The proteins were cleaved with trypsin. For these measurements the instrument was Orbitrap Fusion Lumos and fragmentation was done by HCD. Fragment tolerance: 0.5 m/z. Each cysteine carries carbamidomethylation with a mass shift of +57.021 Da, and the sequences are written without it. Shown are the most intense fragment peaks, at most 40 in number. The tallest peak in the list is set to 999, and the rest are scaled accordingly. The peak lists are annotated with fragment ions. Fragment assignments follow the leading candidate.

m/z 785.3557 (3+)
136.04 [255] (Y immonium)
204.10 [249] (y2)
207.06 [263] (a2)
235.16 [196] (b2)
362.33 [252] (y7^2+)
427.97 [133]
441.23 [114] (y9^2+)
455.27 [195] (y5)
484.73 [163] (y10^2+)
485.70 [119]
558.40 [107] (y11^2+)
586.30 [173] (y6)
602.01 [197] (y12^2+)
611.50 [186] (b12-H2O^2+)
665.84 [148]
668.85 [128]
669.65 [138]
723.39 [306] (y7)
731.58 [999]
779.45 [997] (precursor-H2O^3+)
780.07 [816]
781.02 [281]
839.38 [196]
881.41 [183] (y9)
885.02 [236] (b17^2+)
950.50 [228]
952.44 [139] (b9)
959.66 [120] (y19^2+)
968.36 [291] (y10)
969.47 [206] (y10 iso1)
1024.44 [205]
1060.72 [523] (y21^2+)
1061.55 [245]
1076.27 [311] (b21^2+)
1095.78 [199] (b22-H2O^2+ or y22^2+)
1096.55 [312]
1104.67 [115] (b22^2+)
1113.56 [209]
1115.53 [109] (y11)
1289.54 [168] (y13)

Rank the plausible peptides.
1) YADSSGRNTLSSFSSAHMGGHGK: 99%

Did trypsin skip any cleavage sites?
1 skipped, after R7.

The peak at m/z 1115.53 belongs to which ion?
Ion: y11. m/z: 1115.53. Corresponds to the last 11 residues (FSSAHMGGHGK), charge 1+.

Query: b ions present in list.
b2, b9, b17, b21 and b22.